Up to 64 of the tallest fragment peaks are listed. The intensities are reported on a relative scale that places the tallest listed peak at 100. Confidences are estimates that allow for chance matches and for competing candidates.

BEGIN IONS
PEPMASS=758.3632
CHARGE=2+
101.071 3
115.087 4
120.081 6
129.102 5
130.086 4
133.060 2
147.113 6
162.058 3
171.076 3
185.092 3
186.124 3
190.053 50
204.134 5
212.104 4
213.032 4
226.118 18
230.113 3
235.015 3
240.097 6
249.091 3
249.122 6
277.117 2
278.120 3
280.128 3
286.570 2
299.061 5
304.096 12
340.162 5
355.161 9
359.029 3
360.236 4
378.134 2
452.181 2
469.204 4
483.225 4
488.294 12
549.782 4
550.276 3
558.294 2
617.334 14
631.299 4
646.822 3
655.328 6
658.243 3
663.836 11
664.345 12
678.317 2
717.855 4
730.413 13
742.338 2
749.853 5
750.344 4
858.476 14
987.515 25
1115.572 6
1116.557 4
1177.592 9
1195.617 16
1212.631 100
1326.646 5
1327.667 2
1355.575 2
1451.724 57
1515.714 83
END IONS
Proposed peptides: {"[Acetyl]-M[Oxidation]NPQEQLEQRGK": "99%"}
Mods: acetylation on the N-terminus and oxidation on M1
Formula: C61H102N20O23S
Monoisotopic mass: 1514.7147 Da
Share of listed intensity explained: 72%
Bond coverage: 11 of 11
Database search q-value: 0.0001
Source protein: Beta-crystallin A2 (cryba2b, Q45FX9)
Position in protein: 1-12
Neutral mass: 1514.712 Da
Order not fixed by the main ion series: none
Annotated peaks:
147.11  y1 +K
204.13  y2 +G
360.24  y3 +R
488.29  y4 +Q
617.33  y5 +E
730.41  y6 +L
858.48  y7 +Q
987.52  y8 +E
1115.57  y9 +Q
558.29  y9(2+)
1212.63  y10 +P
663.84  y11(2+) +N
190.05  b1 +[Acetyl]-M[Oxidation]
304.10  b2 +N
658.24  b5 +PQE
129.10  y1-H2O
130.09  y1-NH3
186.12  y2-H2O
549.78  y9-NH3(2+)
1195.62  y10-NH3
655.33  y11-NH3(2+)
240.10  b2-CH4SO
162.06  a1
749.85  precursor-NH3(2+)
1515.71  precursor
212.10  NP internal
226.12  PQ internal
340.16  NPQ internal
355.16  PQE internal
469.20  NPQE internal
101.07  imm(Q)

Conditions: Sample organism: Danio rerio. The study tests how loss of Opa1, the gene behind autosomal optic atrophy, affects mitochondrial proteins in vivo, using zebrafish opa1 crispant larvae. Heads of opa1 crispant and buffer-injected control larvae at about 123 hours post fertilisation were compared by label-free proteomics. Experimental condition: material: larval heads. The protease here was trypsin. Measured on Q Exactive. The peak lists were processed by MaxQuant, which moves fragments of known charge to their 1+ m/z.